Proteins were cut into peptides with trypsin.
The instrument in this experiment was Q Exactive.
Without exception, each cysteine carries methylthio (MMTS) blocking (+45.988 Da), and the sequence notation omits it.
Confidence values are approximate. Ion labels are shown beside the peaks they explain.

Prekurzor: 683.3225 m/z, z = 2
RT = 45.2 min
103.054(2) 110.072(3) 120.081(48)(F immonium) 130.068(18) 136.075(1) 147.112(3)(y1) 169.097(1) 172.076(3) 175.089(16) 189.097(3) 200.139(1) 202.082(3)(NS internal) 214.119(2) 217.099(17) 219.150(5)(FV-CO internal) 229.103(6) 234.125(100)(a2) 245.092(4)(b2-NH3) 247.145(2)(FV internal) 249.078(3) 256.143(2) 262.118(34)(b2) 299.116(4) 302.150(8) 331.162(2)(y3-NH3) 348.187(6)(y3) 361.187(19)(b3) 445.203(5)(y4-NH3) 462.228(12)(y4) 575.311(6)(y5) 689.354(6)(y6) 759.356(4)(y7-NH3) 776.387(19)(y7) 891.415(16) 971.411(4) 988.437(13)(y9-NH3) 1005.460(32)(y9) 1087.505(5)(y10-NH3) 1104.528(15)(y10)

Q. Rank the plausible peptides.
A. NFVDNSNLNNSK - very likely / NFVNDSNLNNSK - long shot
The order of two neighbouring residues is in doubt.

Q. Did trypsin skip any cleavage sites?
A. It has none.

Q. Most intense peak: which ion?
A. m/z 234.125 represents a2, namely the first 2 residues (NF), charge 1+, minus CO.

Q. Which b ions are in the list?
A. b2 and b3.